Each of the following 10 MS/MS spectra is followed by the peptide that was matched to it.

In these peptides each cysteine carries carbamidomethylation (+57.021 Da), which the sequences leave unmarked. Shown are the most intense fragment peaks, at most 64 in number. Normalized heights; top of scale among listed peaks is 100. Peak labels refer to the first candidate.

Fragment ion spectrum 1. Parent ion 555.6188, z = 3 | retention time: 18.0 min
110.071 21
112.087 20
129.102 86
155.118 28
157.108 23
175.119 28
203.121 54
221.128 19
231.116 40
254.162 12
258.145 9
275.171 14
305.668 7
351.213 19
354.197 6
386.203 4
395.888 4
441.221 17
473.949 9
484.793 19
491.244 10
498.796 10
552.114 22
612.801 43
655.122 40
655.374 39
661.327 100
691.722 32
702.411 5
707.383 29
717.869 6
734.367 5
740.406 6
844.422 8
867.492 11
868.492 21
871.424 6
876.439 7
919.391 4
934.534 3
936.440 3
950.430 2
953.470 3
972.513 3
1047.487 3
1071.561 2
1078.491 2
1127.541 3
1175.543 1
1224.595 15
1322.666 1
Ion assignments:
- 275.171: y3
- 734.367: y7
- 871.424: y8
- 1127.541: y11
- 1224.595: y12
- 612.801: y12^2
- 661.327: y13^2
- 441.221: y13^3
- 717.869: y14^2
- 231.116: b2
- 129.102: y1-18
- 258.145: y3-17
- 491.244: y9-18^2
- 203.121: a2
- 386.203: int(EKGA)
- 110.071: H immonium
Proposed peptide: VMLPPGAQHSDEKGAK (0.90)
Mass error: -0.4 ppm

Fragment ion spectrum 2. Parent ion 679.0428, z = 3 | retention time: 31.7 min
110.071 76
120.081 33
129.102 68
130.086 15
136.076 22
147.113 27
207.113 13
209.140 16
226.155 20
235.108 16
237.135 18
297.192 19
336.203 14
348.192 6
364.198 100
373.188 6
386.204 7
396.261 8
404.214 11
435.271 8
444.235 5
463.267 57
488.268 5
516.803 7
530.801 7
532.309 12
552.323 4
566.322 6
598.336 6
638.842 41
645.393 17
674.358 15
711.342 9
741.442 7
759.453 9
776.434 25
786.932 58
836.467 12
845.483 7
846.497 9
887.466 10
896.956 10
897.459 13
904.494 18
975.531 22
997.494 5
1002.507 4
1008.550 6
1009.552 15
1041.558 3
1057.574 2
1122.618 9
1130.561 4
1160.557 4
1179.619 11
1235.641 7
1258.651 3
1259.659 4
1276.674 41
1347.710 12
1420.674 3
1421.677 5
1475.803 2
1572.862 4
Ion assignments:
- 147.113: y1
- 404.214: y4
- 532.309: y5
- 645.393: y6
- 776.434: y7
- 904.494: y8
- 975.531: y9
- 488.268: y9^2
- 1179.619: y11
- 1276.674: y12
- 638.842: y12^2
- 1347.710: y13
- 674.358: y13^2
- 1475.803: y14
- 1572.862: y15
- 786.932: y15^2
- 836.467: y16^2
- 364.198: b3
- 463.267: b4
- 759.453: b7
- 530.801: b10^2
- 566.322: b11^2
- 129.102: y1-18
- 130.086: y1-17
- 386.204: y4-18
- 887.466: y8-17
- 444.235: y8-17^2
- 1258.651: y12-18
- 741.442: b7-18
- 336.203: a3
- 435.271: a4
- 209.140: int(HV-28)
- 226.155: int(PK)
- 237.135: int(HV)
- 297.192: int(PKA)
- 373.188: int(QML)
- 396.261: int(VPKA)
- 598.336: int(PKAPGF)
- 110.071: H immonium
- 120.081: F immonium
- 1259.659: y12-18 isotope
Proposed peptide: [Acetyl]-ALHVPKAPGFAQMLKEGAK (0.99)
Mass error: -0.9 ppm

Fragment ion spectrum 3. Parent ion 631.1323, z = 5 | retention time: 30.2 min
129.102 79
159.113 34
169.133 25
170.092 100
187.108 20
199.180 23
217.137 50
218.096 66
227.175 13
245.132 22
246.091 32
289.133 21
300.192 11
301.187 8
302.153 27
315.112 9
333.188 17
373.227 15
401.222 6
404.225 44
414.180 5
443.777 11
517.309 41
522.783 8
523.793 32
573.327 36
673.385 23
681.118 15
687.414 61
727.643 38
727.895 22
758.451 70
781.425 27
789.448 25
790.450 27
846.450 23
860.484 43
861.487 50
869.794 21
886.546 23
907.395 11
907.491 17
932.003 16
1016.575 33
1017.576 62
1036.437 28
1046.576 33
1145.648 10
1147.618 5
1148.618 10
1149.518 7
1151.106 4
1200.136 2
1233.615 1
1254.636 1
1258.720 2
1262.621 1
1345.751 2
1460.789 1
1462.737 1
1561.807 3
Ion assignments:
- 333.188: y3
- 404.225: y4
- 517.309: y5
- 687.414: y7
- 758.451: y8
- 886.546: y9
- 443.777: y9^2
- 1046.576: y10
- 523.793: y10^2
- 1145.648: y11
- 573.327: y11^2
- 1258.720: y12
- 1345.751: y13
- 673.385: y13^2
- 1460.789: y14
- 781.425: y15^2
- 932.003: y18^2
- 1200.136: y23^2
- 869.794: y25^3
- 907.491: y26^3
- 246.091: b2
- 315.112: b3-18
- 414.180: b4-18
- 218.096: a2
- 159.113: int(SV-28)
- 187.108: int(SV)
- 199.180: int(II-28)
- 227.175: int(II)
- 289.133: int(CK)
- 300.192: int(SVI)
Proposed peptide: NMSVIAHVDHGKSTLTDSLVCKAGIIASAR (0.99)
Mass error: -0.8 ppm

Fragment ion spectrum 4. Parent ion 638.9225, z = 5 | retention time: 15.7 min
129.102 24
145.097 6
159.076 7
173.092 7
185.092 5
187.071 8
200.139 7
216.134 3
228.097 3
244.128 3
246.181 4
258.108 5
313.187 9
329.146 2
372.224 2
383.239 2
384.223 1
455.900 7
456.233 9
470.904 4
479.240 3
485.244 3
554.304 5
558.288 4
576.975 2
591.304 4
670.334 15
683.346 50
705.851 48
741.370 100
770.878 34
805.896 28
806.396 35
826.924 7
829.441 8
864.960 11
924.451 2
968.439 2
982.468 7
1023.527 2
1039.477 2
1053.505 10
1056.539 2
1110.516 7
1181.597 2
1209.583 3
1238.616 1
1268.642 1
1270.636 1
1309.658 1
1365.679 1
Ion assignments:
- 246.181: y2
- 383.239: y3
- 554.304: y5
- 683.346: y6
- 982.468: y9
- 1053.505: y10
- 1181.597: y11
- 591.304: y11^2
- 1268.642: y12
- 1365.679: y13
- 455.900: y13^3
- 805.896: y16^2
- 173.092: b2
- 244.128: b3
- 372.224: b4
- 558.288: b6
- 1056.539: b11
- 670.334: b14^2
- 705.851: b15^2
- 470.904: b15^3
- 741.370: b16^2
- 129.102: y1-18
- 145.097: a2
- 216.134: a3
- 159.076: int(AS)
- 185.092: int(SP)
- 187.071: int(GE)
- 200.139: int(AK)
- 258.108: int(QE)
- 313.187: int(PSK)
- 329.146: int(GEAA)
- 384.223: int(PSKA)
- 456.233: y13^3 isotope
- 806.396: y16^2 isotope
Proposed peptide: TAAKGEAAAERPGEAAVASSPSKANGQENGHVK (0.99)
Mass error: -0.1 ppm

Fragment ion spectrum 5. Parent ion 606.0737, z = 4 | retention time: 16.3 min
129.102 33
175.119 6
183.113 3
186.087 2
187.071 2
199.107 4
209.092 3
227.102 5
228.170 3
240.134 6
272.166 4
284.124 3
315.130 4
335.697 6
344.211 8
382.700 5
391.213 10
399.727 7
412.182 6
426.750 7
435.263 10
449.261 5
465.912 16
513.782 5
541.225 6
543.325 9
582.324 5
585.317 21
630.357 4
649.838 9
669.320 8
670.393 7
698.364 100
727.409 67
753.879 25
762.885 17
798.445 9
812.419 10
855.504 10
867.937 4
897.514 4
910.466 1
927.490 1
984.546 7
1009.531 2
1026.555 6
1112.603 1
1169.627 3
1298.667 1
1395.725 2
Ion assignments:
- 175.119: y1
- 543.325: y5
- 272.166: y5^2
- 630.357: y6
- 727.409: y7
- 855.504: y8
- 984.546: y9
- 1112.603: y10
- 1169.627: y11
- 585.317: y11^2
- 1298.667: y12
- 649.838: y12^2
- 1395.725: y13
- 698.364: y13^2
- 465.912: y13^3
- 762.885: y14^2
- 812.419: y15^2
- 228.170: b2
- 670.393: b6
- 335.697: b6^2
- 798.445: b7
- 399.727: b7^2
- 897.514: b8
- 449.261: b8^2
- 1026.555: b9
- 513.782: b9^2
- 753.879: y14-18^2
- 867.937: y16-17^2
- 391.213: b7-17^2
- 1009.531: b9-17
- 186.087: int(GQ)
- 187.071: int(DA)
- 199.107: int(EP-28)
- 209.092: int(EP-18)
- 227.102: int(EP)
- 284.124: int(PEG)
- 315.130: int(DAQ)
- 412.182: int(PEGQ)
- 541.225: int(PEGQE)
- 669.320: int(PEGQEK)
Proposed peptide: KVKDAQQVEPEGQEKPSPATVR (0.99)
Mass error: -0.1 ppm

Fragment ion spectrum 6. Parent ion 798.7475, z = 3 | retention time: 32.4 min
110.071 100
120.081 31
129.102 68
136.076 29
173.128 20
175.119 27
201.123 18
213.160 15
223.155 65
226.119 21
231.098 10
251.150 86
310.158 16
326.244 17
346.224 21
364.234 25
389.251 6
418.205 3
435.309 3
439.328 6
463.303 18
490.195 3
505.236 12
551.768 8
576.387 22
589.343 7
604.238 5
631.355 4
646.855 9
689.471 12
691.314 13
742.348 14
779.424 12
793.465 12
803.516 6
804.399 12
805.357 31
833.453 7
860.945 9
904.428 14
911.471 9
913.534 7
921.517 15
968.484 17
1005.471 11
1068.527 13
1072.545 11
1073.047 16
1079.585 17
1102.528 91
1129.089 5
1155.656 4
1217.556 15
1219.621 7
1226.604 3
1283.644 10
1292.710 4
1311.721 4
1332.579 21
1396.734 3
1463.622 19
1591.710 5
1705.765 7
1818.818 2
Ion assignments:
- 175.119: y1
- 418.205: y3
- 505.236: y4
- 691.314: y5
- 805.357: y6
- 904.428: y7
- 1005.471: y8
- 1102.528: y9
- 551.768: y9^2
- 1217.556: y10
- 1332.579: y11
- 1463.622: y12
- 1591.710: y13
- 1705.765: y14
- 1072.545: y18^2
- 1129.089: y19^2
- 251.150: b2
- 364.234: b3
- 463.303: b4
- 576.387: b5
- 689.471: b6
- 803.516: b7
- 589.343: b10^2
- 1292.710: b11
- 646.855: b11^2
- 346.224: b3-18
- 223.155: a2
- 435.309: a4
- 173.128: int(TV-28)
- 201.123: int(TV)
- 213.160: int(IV)
- 326.244: int(LIV)
- 439.328: int(LIVL)
- 490.195: int(KMDD)
- 110.071: H immonium
- 1073.047: y18^2 isotope
Proposed peptide: HLIVLINKMDDPTVNWSNER (0.99)
Mass error: +1.9 ppm

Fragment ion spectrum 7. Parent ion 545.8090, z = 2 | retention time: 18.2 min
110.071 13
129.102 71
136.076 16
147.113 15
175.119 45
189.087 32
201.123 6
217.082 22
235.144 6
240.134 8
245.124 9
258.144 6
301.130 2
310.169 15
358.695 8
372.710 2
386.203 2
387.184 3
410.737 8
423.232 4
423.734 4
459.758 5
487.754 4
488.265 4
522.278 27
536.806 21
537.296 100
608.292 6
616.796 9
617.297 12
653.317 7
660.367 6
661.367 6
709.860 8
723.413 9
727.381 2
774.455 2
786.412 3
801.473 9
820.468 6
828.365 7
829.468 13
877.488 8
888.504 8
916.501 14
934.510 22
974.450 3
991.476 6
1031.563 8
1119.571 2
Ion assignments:
- 175.119: y1
- 723.413: y7
- 820.468: y8
- 410.737: y8^2
- 877.488: y9
- 934.510: y10
- 522.278: b6
- 310.169: b7^2
- 358.695: b8^2
- 829.468: b9
- 916.501: b10
- 245.124: y2-17
- 801.473: a9
- 888.504: a10
- 536.806: p-18^2
- 537.296: p-17^2
- 201.123: int(IS)
Proposed peptide: RGGPPGPPISR (0.99)
Mass error: -0.8 ppm

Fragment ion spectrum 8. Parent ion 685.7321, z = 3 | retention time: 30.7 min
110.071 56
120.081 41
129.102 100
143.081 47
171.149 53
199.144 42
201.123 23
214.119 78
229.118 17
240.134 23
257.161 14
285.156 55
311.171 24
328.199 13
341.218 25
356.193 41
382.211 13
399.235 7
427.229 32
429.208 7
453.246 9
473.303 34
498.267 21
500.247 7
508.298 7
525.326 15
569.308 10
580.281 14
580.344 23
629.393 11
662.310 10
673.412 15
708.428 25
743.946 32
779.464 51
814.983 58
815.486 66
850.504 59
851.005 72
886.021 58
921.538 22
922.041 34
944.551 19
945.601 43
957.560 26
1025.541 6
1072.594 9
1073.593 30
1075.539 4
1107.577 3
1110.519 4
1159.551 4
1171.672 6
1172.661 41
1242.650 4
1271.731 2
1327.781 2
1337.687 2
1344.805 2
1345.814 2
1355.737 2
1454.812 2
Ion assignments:
- 525.326: y4
- 945.601: y8
- 473.303: y8^2
- 629.393: y12^2
- 1344.805: y13
- 708.428: y14^2
- 743.946: y15^2
- 779.464: y16^2
- 814.983: y17^2
- 850.504: y18^2
- 886.021: y19^2
- 921.538: y20^2
- 143.081: b2
- 214.119: b3
- 285.156: b4
- 356.193: b5
- 427.229: b6
- 498.267: b7
- 569.308: b8
- 508.298: y4-17
- 1327.781: y13-17
- 257.161: a4
- 328.199: a5
- 399.235: a6
- 815.486: y17^2 isotope
- 851.005: y18^2 isotope
- 922.041: y20^2 isotope
- 1345.814: y13 isotope
Proposed peptide: AAAAAAAAAASGAAIPPLIPPRR (0.99)
Mass error: -0.2 ppm

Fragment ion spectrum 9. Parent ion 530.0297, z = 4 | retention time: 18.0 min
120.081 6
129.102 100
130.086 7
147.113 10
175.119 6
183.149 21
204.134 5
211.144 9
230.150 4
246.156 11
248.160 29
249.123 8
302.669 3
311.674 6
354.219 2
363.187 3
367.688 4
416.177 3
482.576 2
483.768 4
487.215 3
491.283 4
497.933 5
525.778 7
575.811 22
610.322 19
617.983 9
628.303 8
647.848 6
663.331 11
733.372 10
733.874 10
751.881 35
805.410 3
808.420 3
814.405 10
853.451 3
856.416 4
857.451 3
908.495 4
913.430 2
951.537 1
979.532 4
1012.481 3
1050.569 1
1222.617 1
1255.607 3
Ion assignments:
- 147.113: y1
- 248.160: y2
- 363.187: y3
- 491.283: y4
- 663.331: y6
- 367.688: y7^2
- 805.410: y8
- 751.881: y16^2
- 808.420: y17^2
- 129.102: y1-18
- 130.086: y1-17
- 230.150: y2-18
- 908.495: b8-17
- 647.848: b13-18^2
- 249.123: a2
- 525.778: p-17^4
- 416.177: int(GDKD)
- 120.081: F immonium
Proposed peptide: EFKPLPGRTAASGAAGDKDTK (0.90)
Mass error: -0.7 ppm

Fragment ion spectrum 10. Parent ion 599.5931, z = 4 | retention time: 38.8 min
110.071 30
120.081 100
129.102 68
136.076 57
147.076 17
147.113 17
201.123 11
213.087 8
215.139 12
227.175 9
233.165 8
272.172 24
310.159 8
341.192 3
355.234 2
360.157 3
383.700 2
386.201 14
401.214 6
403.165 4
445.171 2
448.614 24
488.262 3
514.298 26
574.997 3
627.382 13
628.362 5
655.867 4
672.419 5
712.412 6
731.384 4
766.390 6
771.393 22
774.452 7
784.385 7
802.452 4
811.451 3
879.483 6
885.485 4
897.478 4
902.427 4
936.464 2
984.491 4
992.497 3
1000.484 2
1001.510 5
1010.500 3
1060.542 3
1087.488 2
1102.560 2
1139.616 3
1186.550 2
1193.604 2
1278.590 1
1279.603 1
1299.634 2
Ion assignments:
- 272.172: y2
- 401.214: y3
- 514.298: y4
- 627.382: y5
- 774.452: y6
- 784.385: b7
- 984.491: b9
- 655.867: b12^2
- 712.412: b13^2
- 811.451: b15^2
- 802.452: b15-18^2
- 360.157: int(MDL)
- 120.081: F immonium
Proposed peptide: QVRPGMDLSKVVLPTFILEPR (0.99)
Mass error: -1.0 ppm

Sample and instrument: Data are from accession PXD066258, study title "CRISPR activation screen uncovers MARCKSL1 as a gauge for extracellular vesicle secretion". Organism of origin: Homo sapiens. The enzyme used for digestion was trypsin. Fragmentation mode: HCD.